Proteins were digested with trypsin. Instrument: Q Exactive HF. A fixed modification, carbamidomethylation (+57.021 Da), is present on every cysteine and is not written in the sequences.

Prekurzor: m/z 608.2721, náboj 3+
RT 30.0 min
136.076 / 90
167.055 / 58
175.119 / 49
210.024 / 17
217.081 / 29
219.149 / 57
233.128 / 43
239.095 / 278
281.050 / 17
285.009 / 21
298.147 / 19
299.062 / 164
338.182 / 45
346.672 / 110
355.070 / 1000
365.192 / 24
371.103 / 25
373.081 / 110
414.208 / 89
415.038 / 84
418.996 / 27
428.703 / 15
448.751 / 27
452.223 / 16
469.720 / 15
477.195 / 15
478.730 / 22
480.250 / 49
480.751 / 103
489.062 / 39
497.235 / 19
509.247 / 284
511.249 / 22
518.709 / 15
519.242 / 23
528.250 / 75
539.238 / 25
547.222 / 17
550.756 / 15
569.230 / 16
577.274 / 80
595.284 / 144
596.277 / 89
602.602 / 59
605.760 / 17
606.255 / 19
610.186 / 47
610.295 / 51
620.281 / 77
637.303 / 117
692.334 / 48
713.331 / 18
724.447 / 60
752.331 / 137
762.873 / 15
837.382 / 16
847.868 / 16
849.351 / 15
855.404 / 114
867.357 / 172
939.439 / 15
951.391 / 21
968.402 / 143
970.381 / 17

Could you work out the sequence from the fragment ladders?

The precursor sits at m/z 608.2721 with charge 3+, so the neutral mass is 1821.794 Da.

y ions: C-terminus first, starting mass water plus a proton (19.018):
y1 175.119: +156.101 = R
y2 338.182: +163.063 = Y
y3 452.223: +114.041 = N
y4 509.247: +57.024 = G
y5 637.303: +128.056 = Q
y6 752.331: +115.028 = D
y7 867.357: +115.026 = D
y8 968.402: +101.045 = T
Final y -> MH+: 854.40 = an unassigned stretch

The b-ion series, read from the N-terminus, with a start of 1.007 (one proton):
b ion 365.192: +364.185 = an unassigned stretch
b ion 595.284: +230.092 = a gap (could be E + T, or M + V, in either order)
b ion 692.334: +97.050 = P
b ion 855.404: +163.070 = Y

Together the steps give <gap 364.185><gap 230.092>PYTDDQGNYR, with each open stretch written as its mass.

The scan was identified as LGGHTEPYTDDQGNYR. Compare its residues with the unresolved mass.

Gap 364.185 -> LGGH (364.186)
Gap 230.092 -> TE (230.090)
Total: 1821.792 Da calculated, 1821.794 Da from the precursor.

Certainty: 0.99
Fragment matches: y4 509.247, y7 867.357, b6 595.284, y8 968.402, y6 752.331, y5 637.303, b8 855.404, b7^2+ 346.672, imm. Y 136.076, b6-H2O 577.274, y5-NH3 620.281, precursor-NH3^3+ 602.602, y1 175.119, b7 692.334, y2 338.182, b4 365.192, b9^2+ 478.730, y8-NH3 951.391, y10-NH3^2+ 606.255, b6^2+ 298.147, y10-H2O^2+ 605.760, b8-H2O 837.382, y3 452.223, y7-H2O 849.351, internal-PYTD 477.195, b9-H2O^2+ 469.720